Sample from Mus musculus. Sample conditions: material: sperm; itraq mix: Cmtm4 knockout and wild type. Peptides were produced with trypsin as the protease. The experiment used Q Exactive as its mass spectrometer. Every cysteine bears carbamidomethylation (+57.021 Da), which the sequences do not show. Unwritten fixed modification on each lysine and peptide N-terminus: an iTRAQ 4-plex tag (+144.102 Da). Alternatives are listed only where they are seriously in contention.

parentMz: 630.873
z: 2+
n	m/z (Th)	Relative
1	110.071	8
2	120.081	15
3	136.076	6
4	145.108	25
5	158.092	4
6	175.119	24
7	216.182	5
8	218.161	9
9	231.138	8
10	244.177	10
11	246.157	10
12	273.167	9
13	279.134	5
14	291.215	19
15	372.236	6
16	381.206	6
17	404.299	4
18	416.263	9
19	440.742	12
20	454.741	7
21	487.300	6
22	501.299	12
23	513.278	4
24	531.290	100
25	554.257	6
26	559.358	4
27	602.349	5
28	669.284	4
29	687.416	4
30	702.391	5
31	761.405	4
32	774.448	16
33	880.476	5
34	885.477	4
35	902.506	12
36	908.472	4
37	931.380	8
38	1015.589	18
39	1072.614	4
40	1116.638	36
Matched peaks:
175.119: y1
559.358: y5
687.416: y6
774.448: y7
902.506: y8
1015.589: y9
246.157: b1
487.300: b3
702.391: b5
158.092: y1-NH3
885.477: y8-NH3
218.161: a1
145.108: tag ion
Best hit: TLQSQLATVR, 99%
Molecular formula: C51[13C]3H97N16[15N]O17; Calculated monoisotopic mass: 1259.7319 Da; Intensity explained: 31%; Bond coverage: 6 of 9; Protein: Coiled-coil and C2 domain-containing protein 1B (Cc2d1b, Q8BRN9); Protein positions: 201-210; Species: Mus musculus